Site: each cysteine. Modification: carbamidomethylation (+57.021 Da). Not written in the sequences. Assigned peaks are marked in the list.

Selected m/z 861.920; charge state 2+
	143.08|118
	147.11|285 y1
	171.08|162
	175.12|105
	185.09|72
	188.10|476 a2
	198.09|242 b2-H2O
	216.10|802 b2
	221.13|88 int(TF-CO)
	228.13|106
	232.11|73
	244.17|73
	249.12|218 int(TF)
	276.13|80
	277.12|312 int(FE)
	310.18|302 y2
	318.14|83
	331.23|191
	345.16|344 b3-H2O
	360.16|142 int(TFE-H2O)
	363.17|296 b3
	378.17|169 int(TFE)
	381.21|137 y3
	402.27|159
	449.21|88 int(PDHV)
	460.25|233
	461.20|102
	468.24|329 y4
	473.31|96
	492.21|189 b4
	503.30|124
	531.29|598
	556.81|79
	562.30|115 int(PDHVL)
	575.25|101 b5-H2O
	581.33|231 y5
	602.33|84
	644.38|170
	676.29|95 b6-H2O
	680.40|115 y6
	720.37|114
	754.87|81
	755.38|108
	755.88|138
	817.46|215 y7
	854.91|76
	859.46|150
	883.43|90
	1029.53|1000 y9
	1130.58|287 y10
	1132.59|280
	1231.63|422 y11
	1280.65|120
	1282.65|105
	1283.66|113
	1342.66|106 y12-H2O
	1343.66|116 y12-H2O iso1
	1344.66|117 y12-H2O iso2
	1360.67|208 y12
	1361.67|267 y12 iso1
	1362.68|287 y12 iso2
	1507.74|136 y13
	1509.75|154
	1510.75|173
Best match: NTFETTPDHVLSAYK
Confidence in the match: 0.99
Elemental formula: C77H115N19O26 | Explained intensity: 65% | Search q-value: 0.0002 | Source protein: Phosphoribosylformylglycinamidine synthase (purL, Q8XA46) | Location: 243-257 | Protein's organism: Escherichia coli | Precursor neutral mass: 1721.825 Da

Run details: The biological source of the sample is Escherichia coli. The sample: material: cells; medium: M9 minimal medium with glucose; extract: TCA-acetone protein extract, FASP tryptic digest; treatment: 13C-glucose labelling; dose: 5% 13C atom abundance. Protein cleavage by trypsin. Data were collected with HCD fragmentation on Orbitrap Fusion.